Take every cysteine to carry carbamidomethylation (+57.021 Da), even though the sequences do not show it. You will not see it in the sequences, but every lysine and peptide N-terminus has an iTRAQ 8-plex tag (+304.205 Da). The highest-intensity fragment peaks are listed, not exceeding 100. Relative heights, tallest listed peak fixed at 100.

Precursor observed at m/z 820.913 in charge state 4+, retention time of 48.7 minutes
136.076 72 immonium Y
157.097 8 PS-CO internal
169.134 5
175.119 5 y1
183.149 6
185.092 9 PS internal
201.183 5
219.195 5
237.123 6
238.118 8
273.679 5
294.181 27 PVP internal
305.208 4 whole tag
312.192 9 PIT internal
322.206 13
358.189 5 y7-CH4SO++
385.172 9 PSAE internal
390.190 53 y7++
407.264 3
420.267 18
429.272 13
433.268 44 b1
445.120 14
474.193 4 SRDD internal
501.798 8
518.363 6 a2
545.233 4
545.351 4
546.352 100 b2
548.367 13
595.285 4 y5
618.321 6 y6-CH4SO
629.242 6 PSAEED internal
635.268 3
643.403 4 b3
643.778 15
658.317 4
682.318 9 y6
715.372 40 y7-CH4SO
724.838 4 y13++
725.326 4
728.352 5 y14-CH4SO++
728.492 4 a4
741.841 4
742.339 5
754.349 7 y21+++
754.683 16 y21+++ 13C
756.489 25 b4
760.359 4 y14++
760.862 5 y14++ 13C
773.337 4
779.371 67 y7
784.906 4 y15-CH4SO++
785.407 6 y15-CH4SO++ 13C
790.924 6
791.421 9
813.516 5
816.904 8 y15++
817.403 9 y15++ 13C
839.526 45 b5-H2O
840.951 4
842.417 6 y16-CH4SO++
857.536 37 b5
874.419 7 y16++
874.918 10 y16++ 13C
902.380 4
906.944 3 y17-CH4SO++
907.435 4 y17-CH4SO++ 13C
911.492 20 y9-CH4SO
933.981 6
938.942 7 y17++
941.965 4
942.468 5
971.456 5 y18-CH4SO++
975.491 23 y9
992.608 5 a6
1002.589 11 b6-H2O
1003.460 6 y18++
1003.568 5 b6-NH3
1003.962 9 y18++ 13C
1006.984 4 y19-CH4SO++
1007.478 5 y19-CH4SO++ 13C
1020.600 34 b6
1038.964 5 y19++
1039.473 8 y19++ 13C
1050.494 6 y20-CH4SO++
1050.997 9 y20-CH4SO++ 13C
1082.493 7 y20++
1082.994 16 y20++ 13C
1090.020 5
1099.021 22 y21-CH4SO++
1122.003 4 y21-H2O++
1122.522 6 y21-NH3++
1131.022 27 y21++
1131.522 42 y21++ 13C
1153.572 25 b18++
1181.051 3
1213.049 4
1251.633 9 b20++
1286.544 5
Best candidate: QLPITYPSAEEDLASRDDPVPSAM[+15.9949]TTR, probability 99%
Modifications: oxidation on M24; Chemical formula: C133[13C]7H226N37[15N]O50S; Cleavages seen: 19 of 26; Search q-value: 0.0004; Protein: Polyhomeotic homolog 3 (Phc3, A0A0G2K2B0); Precursor neutral mass: 3279.623 Da; Residues the ladder does not order: S15-D18, P19-V20, A23-T26

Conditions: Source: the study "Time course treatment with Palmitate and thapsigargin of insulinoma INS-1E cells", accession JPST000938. Biological source: Rattus rattus. The sample: material: INS-1E insulinoma cells; strain: INS-1E. The enzyme used for digestion was trypsin. The fragmentation method was HCD, and the measurements were made on LTQ Orbitrap Velos.